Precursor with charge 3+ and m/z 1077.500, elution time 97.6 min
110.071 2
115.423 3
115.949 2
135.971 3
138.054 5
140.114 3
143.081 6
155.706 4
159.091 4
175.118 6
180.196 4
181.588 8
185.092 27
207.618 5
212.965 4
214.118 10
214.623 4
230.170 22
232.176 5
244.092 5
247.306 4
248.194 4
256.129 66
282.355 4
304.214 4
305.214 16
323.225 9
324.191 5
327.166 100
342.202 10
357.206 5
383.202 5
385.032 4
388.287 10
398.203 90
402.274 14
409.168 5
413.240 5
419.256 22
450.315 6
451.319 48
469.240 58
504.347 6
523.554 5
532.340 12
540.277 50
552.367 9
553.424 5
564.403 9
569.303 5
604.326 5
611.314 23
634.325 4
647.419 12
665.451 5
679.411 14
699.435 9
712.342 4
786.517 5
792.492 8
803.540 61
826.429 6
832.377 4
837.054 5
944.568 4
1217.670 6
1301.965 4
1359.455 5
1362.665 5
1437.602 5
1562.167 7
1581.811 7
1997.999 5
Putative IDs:
#1 (ac)-AAAAAAAAAAGDSDSWDADTFSM(ox)EDPVRK(tmtpro), good, 90%
Explained intensity: 62% | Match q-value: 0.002 | Order not fixed by the main ion series: A1-A2, A9-D25, P26-V27
Marked peaks:
mz,ion
451.32,y1
304.21,y2++
803.54,y4
402.27,y4++
185.09,b2
256.13,b3
327.17,b4
398.20,b5
469.24,b6
540.28,b7
611.31,b8
786.52,y4-NH3
143.08,internal-AA
214.12,internal-AAA
244.09,internal-AGD
159.09,imm. W
305.21,whole tag

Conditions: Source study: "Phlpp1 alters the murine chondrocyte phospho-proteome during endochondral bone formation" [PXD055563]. Organism(s): Mus musculus. Recorded for this sample: material: chondrocytes; extract: total protein (unenriched); fraction: 09. Peptides were generated by digestion with trypsin. The spectra were recorded on Orbitrap Fusion Lumos.